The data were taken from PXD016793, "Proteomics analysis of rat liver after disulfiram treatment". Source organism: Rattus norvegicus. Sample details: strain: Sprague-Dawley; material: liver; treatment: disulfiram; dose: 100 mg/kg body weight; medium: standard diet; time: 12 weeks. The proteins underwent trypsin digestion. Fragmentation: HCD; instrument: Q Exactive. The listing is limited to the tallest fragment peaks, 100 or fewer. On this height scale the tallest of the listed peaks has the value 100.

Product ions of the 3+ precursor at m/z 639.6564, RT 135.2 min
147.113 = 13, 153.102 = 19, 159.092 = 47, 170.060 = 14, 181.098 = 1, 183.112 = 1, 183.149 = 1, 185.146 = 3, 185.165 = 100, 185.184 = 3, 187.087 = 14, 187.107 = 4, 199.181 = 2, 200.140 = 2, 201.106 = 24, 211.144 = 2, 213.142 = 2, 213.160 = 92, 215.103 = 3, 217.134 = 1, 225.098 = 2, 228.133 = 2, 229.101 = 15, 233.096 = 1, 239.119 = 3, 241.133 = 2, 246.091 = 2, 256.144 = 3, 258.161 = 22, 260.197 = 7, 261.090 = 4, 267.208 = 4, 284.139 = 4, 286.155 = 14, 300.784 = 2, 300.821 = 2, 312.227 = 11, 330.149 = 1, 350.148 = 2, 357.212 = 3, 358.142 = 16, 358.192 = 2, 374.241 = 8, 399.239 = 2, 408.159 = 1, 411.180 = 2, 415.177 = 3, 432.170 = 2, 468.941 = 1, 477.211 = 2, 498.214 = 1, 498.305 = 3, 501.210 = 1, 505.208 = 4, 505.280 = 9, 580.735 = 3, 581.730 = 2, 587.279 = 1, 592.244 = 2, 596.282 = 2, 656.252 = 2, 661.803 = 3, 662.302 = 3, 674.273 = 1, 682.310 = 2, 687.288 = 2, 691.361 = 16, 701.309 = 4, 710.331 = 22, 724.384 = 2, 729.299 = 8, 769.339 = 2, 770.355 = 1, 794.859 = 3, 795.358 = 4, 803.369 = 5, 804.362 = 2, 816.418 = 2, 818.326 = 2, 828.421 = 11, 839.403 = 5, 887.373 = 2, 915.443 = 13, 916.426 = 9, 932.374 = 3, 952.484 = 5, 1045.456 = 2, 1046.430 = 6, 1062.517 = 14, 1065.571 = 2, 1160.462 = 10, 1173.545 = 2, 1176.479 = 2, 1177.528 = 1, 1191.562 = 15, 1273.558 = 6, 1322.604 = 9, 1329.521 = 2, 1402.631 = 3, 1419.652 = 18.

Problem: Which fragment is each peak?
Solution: y1 147.11, Imm-W 159.09, a2 185.17, int NI-CO 200.14, int PM-CO 201.11, b2 213.16, int SH 225.10, int NI 228.13, int PM 229.10, int ME-CO 233.10, int MN 246.09, int WP-CO 256.14, int VW-CO 258.16, y2 260.20, int ME 261.09, int WP 284.14, int VW 286.16, b3 312.23, y3-NH3 357.21, int PME 358.14, y3 374.24, int LVW 399.24, int MEF 408.16, int SHW 411.18, int WPM 415.18, int WMN 432.17, b4 498.31, int EFSH 501.21, int PMEF 505.21, y4 505.28, y9-H2O++ 587.28, int PMEFS 592.24, y9++ 596.28, y10++ 661.80, y10++ 13C 662.30, y5 691.36, y11++ 710.33, int PMEFSH 729.30, y12-NH3++ 794.86, y12-NH3++ 13C 795.36, y12++ 803.37, y6 828.42, y7 915.44, y8 1062.52, y9-H2O 1173.55, y9 1191.56, y10 1322.60, y11-NH3 1402.63, y11 1419.65

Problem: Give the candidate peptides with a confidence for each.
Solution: VLVWPMEFSHWMNIK (confidence 99%)

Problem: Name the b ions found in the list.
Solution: b2, b3 and b4.

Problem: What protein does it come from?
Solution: UDP-glucuronosyltransferase 2B17 (Ugt2b17, P08542), residues 26 to 40; number of other genes with the same peptide: 4.

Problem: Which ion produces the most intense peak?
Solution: At m/z 185.165: a2, corresponding to the first 2 residues (VL), charge 1+, minus CO.

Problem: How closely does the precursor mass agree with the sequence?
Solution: The computed m/z is 639.6565; the error is therefore -0.2 ppm.